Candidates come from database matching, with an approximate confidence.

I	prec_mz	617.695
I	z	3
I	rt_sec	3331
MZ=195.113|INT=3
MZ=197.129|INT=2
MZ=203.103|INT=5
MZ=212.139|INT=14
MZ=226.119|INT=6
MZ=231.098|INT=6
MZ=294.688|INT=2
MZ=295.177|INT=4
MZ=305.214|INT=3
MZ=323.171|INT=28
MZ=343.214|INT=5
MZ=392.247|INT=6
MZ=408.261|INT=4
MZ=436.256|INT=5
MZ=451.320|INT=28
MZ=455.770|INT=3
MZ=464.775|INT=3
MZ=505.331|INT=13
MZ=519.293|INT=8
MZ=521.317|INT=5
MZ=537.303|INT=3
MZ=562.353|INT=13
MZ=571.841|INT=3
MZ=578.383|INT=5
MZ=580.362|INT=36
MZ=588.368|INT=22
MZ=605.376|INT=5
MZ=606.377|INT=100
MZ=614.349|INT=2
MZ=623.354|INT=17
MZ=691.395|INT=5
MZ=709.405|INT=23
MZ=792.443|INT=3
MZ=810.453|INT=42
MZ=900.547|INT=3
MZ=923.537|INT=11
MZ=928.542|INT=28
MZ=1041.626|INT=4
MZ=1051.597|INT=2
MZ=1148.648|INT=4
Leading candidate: [+304.2071]-SLTPPQITEEK[+304.2071] - 99%
Protein: NAD-dependent malic enzyme, mitochondrial (Me2, Q99KE1) | Neutral mass: 1850.063 Da | Peptide ends: one end was not made by the enzyme
Ions assigned: 451.320 is y(1) | 580.362 is y(2) | 709.405 is y(3) | 810.453 is y(4) | 923.537 is y(5) | 1051.597 is y(6) | 1148.648 is y(7) | 623.354 is y(8)²⁺ | 392.247 is b(1) | 505.331 is b(2) | 606.377 is b(3) | 928.542 is b(6) | 1041.626 is b(7) | 562.353 is y(2)-H2O | 691.395 is y(3)-H2O | 792.443 is y(4)-H2O | 614.349 is y(8)-H2O²⁺ | 588.368 is b(3)-H2O | 578.383 is a(3) | 900.547 is a(6) | 195.113 is internal-PP | 203.103 is internal-TE-CO | 226.119 is internal-PQ | 231.098 is internal-TE | 323.171 is internal-PPQ | 436.256 is internal-PPQI | 537.303 is internal-PPQIT | 305.214 is tag ion

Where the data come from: The sample was taken from Mus musculus. Recorded for this sample: extract: streptavidin-enriched biotinylated proteins; fraction: fraction 5. Peptides were generated by digestion with trypsin. Which fragmentation method? HCD.